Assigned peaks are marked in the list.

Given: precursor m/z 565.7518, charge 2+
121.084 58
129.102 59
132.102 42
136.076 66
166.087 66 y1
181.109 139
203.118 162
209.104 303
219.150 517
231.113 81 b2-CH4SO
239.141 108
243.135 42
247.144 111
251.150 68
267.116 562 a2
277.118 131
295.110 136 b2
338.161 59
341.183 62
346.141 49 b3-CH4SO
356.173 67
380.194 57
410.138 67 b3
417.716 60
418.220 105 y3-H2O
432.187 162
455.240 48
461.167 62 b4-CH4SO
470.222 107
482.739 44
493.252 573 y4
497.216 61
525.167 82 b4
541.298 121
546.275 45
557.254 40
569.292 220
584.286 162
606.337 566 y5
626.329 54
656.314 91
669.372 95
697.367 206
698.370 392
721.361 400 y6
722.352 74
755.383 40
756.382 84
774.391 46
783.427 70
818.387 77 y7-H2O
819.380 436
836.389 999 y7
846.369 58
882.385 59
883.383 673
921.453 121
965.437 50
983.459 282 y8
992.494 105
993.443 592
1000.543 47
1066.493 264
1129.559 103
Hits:
#1 M[+15.9949]FDDIGRNF, secure
Modified residues: oxidation on M1
Elemental formula: C49H71N13O16S
Theoretical neutral mass: 1129.4862 Da
Precursor mass error: +2.5 ppm
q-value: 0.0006
Species: Homo sapiens
Measured neutral mass: 1129.489 Da
Likely also present: HAFVELHEF/2 at m/z 564.78, with 209.10 = b2, 356.17 = b3, 432.19 = y3, 455.24 = b4, 584.29 = b5, 697.37 = b6

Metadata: In terms of species, the sample is from Homo sapiens. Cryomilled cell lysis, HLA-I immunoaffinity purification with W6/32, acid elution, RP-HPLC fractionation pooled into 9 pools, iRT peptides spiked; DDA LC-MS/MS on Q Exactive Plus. Conditions of this sample: strain: C1R.B*35:01; material: B-lymphoblastoid cells; genotype: transfected with HLA-B*35:01; treatment: uninfected; extract: HLA class I peptides immunopurified with W6/32 antibody; fraction: pool 3. No protease was used to prepare these peptides.